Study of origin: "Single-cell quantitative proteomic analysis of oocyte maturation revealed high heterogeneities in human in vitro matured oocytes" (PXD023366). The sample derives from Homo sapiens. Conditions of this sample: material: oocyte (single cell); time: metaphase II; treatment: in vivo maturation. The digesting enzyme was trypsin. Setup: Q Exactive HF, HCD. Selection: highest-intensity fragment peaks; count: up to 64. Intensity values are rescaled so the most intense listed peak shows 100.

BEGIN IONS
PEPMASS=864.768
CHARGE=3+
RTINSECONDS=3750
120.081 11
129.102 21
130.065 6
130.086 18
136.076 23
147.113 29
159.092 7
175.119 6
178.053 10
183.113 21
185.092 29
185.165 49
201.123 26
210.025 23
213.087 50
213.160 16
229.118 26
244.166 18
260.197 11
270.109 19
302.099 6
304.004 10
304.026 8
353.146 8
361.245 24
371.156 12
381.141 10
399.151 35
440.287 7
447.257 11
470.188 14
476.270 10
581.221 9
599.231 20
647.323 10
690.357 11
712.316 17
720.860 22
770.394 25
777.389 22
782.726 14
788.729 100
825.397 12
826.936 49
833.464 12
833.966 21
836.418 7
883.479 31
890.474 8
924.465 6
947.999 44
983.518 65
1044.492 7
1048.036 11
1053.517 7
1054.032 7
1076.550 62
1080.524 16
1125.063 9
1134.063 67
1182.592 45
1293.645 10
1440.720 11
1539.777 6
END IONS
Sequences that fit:
#1 LDPN[Deamidated]GEAEILVFGRPSYQEDTIK - very high
PTMs: deamidation on N4; Molecular formula: C115H178N28O40; Calculated monoisotopic mass: 2591.2755 Da; Intensity explained: 77%; Cleavages seen: 16 of 22; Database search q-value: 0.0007; Taxon: Homo sapiens; Stretches of unproven order: L1-D2, G13-R14, P15-E19
Fragment annotation:
  120.08 F immonium
  129.10 y1-H2O
  130.09 y1-NH3
  136.08 Y immonium
  147.11 y1
  185.09 internal-PS
  185.17 internal-LV-CO
  201.12 a2
  213.09 internal-DP
  213.16 internal-LV
  229.12 b2
  260.20 y2
  270.11 internal-PN[Deamidated]G
  302.10 internal-N[Deamidated]GE
  361.25 y3
  399.15 internal-PN[Deamidated]GE
  470.19 internal-PN[Deamidated]GEA
  476.27 y4
  599.23 internal-PN[Deamidated]GEAE
  647.32 y11++
  720.86 y12++
  770.39 y13++
  788.73 y21+++
  826.94 y14++
  883.48 y15++
  948.00 y16++
  983.52 y17++
  1048.04 y18++
  1053.52 b10
  1076.55 y19++
  1080.52 y9
  1125.06 y20-H2O++
  1134.06 y20++
  1182.59 y21++
  1293.65 y11
  1440.72 y12
  1539.78 y13